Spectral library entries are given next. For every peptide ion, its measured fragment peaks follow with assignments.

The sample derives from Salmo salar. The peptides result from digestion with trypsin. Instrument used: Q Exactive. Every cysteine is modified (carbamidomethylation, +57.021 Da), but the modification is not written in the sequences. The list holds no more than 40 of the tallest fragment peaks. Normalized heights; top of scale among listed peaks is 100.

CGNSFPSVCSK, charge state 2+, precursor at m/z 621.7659
175.1191	11	?
178.0607	12	?
195.0874	29	?
200.1030	15	?
210.0246	26	?
218.0591	17	b2
284.1584	6	int. PSV
315.0735	4	b3-17
324.1299	15	?
332.1018	20	b3
361.1490	5	?
394.1754	44	y3
401.1235	6	b4-18
419.1338	11	b4
434.1483	5	?
493.2419	14	y4
498.9462	6	?
503.1679	5	?
521.1839	12	?
521.9893	12	?
573.3007	5	?
648.1843	11	?
677.3290	100	y6
683.2254	15	?
770.0148	5	?
771.1735	6	?
782.2860	5	?
811.4146	5	?
824.3886	17	y7
864.3534	5	?
911.4178	6	?
929.2347	22	?
1037.5074	6	?
1099.3417	5	?
1105.5999	5	?
Estimated confidence: high

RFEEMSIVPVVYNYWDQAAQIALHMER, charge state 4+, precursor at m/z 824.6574
159.0914	8	imm W
169.1334	32	int. VP-28
175.1190	9	y1
184.0734	10	?
197.1284	45	int. VP
250.1187	9	int. YN-28
278.1128	15	int. YN
296.1964	28	int. VPV
381.6644	9	b6-18^2+
435.1997	18	y3
556.2798	9	?
562.2629	14	b4
572.2604	34	y4
685.3441	24	y5
693.3007	11	b5
736.3663	11	y18^3+
752.3386	10	a6
756.3813	46	y6
762.3217	49	b6-18
780.3337	68	b6
784.8849	9	y13^2+
865.4221	62	a7
869.4656	23	y7
893.4182	100	b7
964.4915	47	a8
992.4854	70	b8
997.5242	24	y8
1004.9735	10	y16^2+
1054.5079	9	y17^2+
1055.5034	9	?
1068.5618	31	y9
1139.6023	26	y10
1152.5649	13	y19^2+
1153.0684	21	y19^2+ M+1
1188.6075	8	b10
1250.6309	8	y11-17
1267.6516	21	y11
1382.6847	25	y12
1568.7614	21	y13
1731.8273	8	y14
Estimated confidence: high